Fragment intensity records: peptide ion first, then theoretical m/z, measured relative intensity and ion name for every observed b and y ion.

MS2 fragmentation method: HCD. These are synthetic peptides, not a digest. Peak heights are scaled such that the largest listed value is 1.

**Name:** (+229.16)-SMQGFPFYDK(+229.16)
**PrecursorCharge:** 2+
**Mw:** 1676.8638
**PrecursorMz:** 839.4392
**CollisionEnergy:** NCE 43
- 317.202 0.800 b1
- 376.276 1.000 y1
- 448.243 0.480 b2
- 491.303 0.200 y2
- 576.301 0.480 b3
- 633.323 0.670 b4
- 654.366 0.190 y3
- 780.391 0.280 b5
- 801.434 0.070 y4
- 877.444 0.020 b6
- 898.487 0.270 y5
- 1024.512 0.030 b7
- 1045.556 0.020 y6
- 1102.577 0.030 y7
- 1230.636 0.020 y8
- 1302.603 0.020 b9

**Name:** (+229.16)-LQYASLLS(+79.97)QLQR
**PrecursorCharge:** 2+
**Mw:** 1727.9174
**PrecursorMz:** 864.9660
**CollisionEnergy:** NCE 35
- 175.119 0.590 y1
- 303.178 0.150 y2
- 343.254 1.000 b1
- 416.262 0.100 y3
- 471.313 0.710 b2
- 544.320 0.220 y4
- 634.376 0.450 b3
- 705.413 0.390 b4
- 792.445 0.480 b5
- 905.529 0.330 b6
- 1018.613 0.150 b7

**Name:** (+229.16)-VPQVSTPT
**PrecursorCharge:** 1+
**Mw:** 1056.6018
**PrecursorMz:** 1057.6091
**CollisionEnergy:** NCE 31
- 217.118 0.110 y2
- 318.166 0.030 y3
- 329.239 1.000 b1
- 426.291 0.040 b2
- 504.266 0.020 y5
- 554.350 0.350 b3
- 653.418 0.360 b4
- 729.378 0.340 y7
- 740.450 0.390 b5
- 841.498 0.450 b6

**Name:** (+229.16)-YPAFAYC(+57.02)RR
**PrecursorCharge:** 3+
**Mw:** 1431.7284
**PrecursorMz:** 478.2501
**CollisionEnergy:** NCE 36
- 166.114 0.050 y2 2+
- 175.119 0.530 y1
- 246.129 0.030 y3 2+
- 327.661 0.040 y4 2+
- 331.220 0.040 y2
- 363.179 0.040 y5 2+
- 393.234 0.890 b1
- 436.713 0.050 y6 2+
- 472.232 0.040 y7 2+
- 490.286 0.110 b2
- 491.251 0.040 y3
- 520.758 0.750 y8 2+
- 561.323 1.000 b3
- 629.816 0.050 b8 2+
- 654.314 0.060 y4
- 725.351 0.040 y5
- 779.429 0.140 b5
- 942.492 0.030 b6
- 943.457 0.030 y7
- 1040.509 0.020 y8

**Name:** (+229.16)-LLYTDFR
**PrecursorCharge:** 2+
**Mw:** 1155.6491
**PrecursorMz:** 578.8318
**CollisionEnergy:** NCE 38
- 175.119 0.120 y1
- 322.187 1.000 y2
- 343.254 0.150 b1
- 456.338 0.120 b2
- 619.402 0.060 b3
- 701.325 0.010 y5
- 720.449 0.020 b4
- 814.409 0.030 y6
- 835.476 0.230 b5

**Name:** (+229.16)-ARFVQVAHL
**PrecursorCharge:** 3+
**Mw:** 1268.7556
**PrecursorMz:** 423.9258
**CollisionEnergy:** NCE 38
- 132.102 0.070 y1
- 229.158 0.060 b2 2+
- 269.161 0.140 y2
- 301.207 0.020 b1
- 302.692 0.030 b3 2+
- 340.198 0.030 y3
- 352.226 0.090 b4 2+
- 416.256 1.000 b5 2+
- 457.308 0.010 b2
- 465.790 0.520 b6 2+
- 501.308 0.330 b7 2+
- 703.445 0.020 b4
- 831.504 0.110 b5
- 930.572 0.040 b6
- 1001.609 0.030 b7

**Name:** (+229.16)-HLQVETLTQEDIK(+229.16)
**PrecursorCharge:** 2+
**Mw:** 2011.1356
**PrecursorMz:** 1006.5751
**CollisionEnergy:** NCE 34
- 367.229 0.930 b1
- 376.276 0.750 y1
- 480.313 0.670 b2
- 489.360 1.000 y2
- 604.387 0.230 y3
- 608.372 0.690 b3
- 707.440 0.410 b4
- 733.429 0.180 y4
- 836.483 0.180 b5
- 937.530 0.150 b6
- 962.536 0.380 y6
- 1050.615 0.170 b7
- 1151.662 0.120 b8
- 1176.667 0.120 y8
- 1305.710 0.270 y9
- 1404.778 0.210 y10
- 1408.763 0.130 b10
- 1523.790 0.250 b11
- 1532.837 0.270 y11
- 1645.921 0.230 y12